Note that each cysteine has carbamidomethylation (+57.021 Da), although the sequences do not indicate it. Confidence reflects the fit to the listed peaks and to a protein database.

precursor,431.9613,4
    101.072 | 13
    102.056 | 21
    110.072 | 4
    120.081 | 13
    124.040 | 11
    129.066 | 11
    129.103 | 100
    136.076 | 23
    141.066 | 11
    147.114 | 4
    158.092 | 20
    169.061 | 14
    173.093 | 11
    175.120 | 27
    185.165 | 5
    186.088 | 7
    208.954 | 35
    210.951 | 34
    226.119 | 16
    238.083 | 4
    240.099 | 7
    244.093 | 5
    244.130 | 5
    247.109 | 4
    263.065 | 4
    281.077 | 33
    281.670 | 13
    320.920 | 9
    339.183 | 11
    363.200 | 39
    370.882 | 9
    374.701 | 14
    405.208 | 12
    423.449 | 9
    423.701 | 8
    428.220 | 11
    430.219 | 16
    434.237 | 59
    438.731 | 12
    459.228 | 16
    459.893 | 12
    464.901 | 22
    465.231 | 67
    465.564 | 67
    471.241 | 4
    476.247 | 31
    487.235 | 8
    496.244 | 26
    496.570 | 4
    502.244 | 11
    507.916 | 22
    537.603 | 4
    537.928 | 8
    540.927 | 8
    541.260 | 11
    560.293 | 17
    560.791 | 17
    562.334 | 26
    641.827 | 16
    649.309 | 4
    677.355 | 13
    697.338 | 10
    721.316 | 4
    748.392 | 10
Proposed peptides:
* NAEQYKDQADKASTR	high, 99%
Modifications: none
Error: +2.1 ppm
Explained intensity: 41%
Bond coverage: 12 of 14
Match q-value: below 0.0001
Protein: Myosin-9 (MYH9, P35579)
Taxon: Homo sapiens
Precursor neutral mass: 1723.816 Da
Annotated peaks: 434.237 (y4), 363.200 (y3), 175.120 (y1), 562.334 (y5), 496.244 (y9 2+), 136.076 (Y immonium), 102.056 (E immonium), 158.092 (a2), 560.791 (y10 2+ 13C), 560.293 (y10 2+), 430.219 (y8-NH3 2+), 641.827 (y11 2+), 374.701 (y7 2+), 169.061 (b2-NH3), 101.072 (Q immonium), 281.670 (y5 2+), 677.355 (y6), 438.731 (y8 2+), 339.183 (y6 2+), 428.220 (y11 3+), 697.338 (y12-NH3 2+), 748.392 (y7), 487.235 (y9-H2O 2+), 186.088 (b2), 537.603 (y14 3+)

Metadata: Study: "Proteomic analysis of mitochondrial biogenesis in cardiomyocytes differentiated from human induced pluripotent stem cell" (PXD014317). Species listed for the study: Homo sapiens and Mus musculus. Sample conditions: material: iPSC-derived cardiomyocytes; time: day 39 of differentiation; extract: mitochondria-enriched protein extract. Digestion was done with trypsin. MS instrument: Q Exactive.